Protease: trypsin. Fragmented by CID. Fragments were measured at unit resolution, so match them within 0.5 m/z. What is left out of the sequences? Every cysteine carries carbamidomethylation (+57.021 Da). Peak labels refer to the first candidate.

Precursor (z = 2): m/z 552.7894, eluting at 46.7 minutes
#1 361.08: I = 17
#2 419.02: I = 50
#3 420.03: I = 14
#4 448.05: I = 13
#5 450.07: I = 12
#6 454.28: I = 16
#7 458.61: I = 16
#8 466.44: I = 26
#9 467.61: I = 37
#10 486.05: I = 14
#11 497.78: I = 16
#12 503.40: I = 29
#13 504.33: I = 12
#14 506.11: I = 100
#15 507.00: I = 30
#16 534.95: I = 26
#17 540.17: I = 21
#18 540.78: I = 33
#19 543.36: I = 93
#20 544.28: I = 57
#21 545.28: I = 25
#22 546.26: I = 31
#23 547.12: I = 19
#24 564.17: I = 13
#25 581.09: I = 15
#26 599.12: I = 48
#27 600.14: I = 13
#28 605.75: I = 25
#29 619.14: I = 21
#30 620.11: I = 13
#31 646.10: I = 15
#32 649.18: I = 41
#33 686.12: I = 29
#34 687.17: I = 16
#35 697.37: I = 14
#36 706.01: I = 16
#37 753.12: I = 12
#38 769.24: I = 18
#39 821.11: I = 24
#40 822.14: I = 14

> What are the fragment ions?
419.02,y3
506.11,y4
619.14,y5
706.01,y6
821.11,y7
467.61,y8(2+)
486.05,b5
599.12,b6
686.12,b7
581.09,b6-H2O
543.36,parent-H2O(2+)
420.03,y3 13C
507.00,y4 13C
600.14,b6 13C
687.17,b7 13C
822.14,y7 13C

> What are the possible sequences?
GLIDSLSPM[Oxidation]R
Est. probability: 99%

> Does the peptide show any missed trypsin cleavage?
There are none.

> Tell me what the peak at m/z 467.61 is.
The signal at m/z 467.61 corresponds to y8(2+), namely the last 8 residues (IDSLSPMR), charge 2+.

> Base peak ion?
It is y4 at m/z 506.11: the last 4 residues (SPMR), charge 1+.